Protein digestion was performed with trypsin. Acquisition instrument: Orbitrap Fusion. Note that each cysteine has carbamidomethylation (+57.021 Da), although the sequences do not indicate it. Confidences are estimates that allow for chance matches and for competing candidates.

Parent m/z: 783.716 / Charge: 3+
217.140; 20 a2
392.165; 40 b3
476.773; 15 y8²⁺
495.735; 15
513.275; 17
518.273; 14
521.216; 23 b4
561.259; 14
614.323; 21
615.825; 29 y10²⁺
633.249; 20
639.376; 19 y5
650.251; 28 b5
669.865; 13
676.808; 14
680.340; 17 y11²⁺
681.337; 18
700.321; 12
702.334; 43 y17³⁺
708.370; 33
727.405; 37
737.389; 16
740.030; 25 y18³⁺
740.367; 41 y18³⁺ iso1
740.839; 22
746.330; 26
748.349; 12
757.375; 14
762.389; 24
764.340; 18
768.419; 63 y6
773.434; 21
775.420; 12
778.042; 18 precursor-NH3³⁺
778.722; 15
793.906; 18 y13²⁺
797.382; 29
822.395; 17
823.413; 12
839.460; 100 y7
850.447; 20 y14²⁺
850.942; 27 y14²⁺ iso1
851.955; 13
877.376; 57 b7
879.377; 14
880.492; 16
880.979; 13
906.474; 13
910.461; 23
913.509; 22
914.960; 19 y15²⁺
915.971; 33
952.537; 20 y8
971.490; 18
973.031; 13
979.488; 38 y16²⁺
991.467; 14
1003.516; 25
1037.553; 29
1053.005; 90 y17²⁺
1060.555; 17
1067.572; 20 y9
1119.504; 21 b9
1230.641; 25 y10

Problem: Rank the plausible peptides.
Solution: MIM(+15.99)EELNIEYDLAEELLHK
Posterior probability: 0.95
Not ruled out: -